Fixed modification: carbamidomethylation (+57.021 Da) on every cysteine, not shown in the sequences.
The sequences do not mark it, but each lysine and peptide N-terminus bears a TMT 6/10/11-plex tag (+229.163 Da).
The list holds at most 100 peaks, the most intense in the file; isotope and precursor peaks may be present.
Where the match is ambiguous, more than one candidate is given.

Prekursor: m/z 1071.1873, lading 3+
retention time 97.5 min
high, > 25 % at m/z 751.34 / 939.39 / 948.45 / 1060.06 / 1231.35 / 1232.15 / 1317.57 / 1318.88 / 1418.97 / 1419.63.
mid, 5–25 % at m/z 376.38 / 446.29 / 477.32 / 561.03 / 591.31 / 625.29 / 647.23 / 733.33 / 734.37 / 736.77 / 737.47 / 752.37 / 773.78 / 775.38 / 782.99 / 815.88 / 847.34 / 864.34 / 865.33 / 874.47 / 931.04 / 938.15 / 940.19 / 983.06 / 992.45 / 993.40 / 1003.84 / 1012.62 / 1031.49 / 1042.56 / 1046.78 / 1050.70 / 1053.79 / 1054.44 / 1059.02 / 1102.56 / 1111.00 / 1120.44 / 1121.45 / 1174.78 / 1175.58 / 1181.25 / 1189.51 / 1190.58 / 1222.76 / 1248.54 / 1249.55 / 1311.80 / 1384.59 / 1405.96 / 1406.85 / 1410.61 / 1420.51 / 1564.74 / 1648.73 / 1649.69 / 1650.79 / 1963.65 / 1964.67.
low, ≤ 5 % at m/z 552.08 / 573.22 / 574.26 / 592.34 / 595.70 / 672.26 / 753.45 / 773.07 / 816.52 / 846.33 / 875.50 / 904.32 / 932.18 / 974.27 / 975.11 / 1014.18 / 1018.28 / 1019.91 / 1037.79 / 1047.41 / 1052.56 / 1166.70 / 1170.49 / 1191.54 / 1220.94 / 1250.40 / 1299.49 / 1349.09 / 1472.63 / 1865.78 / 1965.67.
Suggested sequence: SEPETTGEEQPSFSEVQQQLCNTK
Confidence: 99%
Mass error: +0.3 ppm
Cleavages seen: 14 of 23
Protein's organism: Mus musculus
Observed mass: 3210.540 Da
Residues the ladder does not order: S1-E2, P3-E4, G7-E9, P11-F13, S14-V16
Identified fragments: y4^2 or y1 at 376.38; b2 at 446.29; y2 at 477.32; y3-H2O at 573.22; y3 at 591.31; y3+i at 592.34; y8^2 at 625.29; b4 at 672.26; y4-H2O at 733.33; y4-NH3 at 734.37; y4 at 751.34; y4+i at 752.37; b13-H2O^2 at 815.88; y5 at 864.34; y5+i at 865.33; b6 at 874.47; b6+i at 875.50; y14-NH3^2 or y14-H2O^2 at 939.39; y14^2 at 948.45; y6 at 992.45; y6+i at 993.40; y7-H2O at 1102.56; b18^2 at 1111.00; y7 at 1120.44; b19^2 at 1174.78; b9 at 1189.51; b9+i at 1190.58; b20^2 at 1231.35; y8 at 1248.54; y8+i at 1249.55; b10-H2O at 1299.49; b10 at 1317.57; b23^2 at 1418.97; b13 at 1648.73; b13+i at 1649.69

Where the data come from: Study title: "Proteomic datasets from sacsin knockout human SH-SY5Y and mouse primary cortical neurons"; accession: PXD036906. Organism of origin: Mus musculus. The proteins were cleaved with trypsin. Fragmentation = CID. Fragment tolerance: 0.5 m/z.